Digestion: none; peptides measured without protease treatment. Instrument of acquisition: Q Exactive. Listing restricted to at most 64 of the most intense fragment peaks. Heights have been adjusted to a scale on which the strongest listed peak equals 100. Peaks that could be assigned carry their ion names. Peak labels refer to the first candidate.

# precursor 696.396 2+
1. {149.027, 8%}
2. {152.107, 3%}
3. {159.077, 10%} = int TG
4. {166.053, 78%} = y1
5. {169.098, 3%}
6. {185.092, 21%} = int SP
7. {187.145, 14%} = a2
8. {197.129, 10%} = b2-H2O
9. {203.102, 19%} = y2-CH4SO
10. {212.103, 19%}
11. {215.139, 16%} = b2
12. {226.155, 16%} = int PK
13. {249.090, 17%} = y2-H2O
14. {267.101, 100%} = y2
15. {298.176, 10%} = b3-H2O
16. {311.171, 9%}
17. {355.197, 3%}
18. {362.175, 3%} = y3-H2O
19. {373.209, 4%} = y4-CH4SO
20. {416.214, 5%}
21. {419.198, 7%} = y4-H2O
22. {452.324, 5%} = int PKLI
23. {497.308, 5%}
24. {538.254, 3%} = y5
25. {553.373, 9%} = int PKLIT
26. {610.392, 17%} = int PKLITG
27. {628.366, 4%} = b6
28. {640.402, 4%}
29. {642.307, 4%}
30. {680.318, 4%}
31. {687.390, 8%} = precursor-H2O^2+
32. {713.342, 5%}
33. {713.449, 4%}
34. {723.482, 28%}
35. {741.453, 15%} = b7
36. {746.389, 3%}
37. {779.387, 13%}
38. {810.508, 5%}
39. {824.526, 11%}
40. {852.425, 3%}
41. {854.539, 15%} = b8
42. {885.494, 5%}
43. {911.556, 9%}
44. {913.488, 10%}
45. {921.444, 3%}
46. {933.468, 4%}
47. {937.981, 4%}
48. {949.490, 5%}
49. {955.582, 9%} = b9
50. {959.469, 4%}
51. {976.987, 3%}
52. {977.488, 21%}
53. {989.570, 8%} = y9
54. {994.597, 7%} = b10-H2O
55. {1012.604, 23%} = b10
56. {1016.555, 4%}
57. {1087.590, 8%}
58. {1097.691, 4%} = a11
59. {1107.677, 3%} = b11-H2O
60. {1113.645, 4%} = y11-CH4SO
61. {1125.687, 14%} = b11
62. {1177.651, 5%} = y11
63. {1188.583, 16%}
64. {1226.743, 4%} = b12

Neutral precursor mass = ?
Computed: 1390.777 Da. Method: (m/z − 1.00728) × 2.

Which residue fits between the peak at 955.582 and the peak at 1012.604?
A residue mass of 57.021, that of glycine (G), matches the observed gap of 57.022.

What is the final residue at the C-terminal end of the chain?
Residue: methionine (M).

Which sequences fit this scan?
LTTSPKLITGLTM[Oxidation] - near certain, 99%

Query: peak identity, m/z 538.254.
m/z: 538.254 | Ion: y5 | Description: the last 5 residues (TGLTM), charge 1+

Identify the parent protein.
NADH-ubiquinone oxidoreductase chain 4 (Mtnd4, P03911, Mus musculus), residues 447 to 459.

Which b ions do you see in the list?
b2, b6, b7, b8, b9, b10, b11 and b12.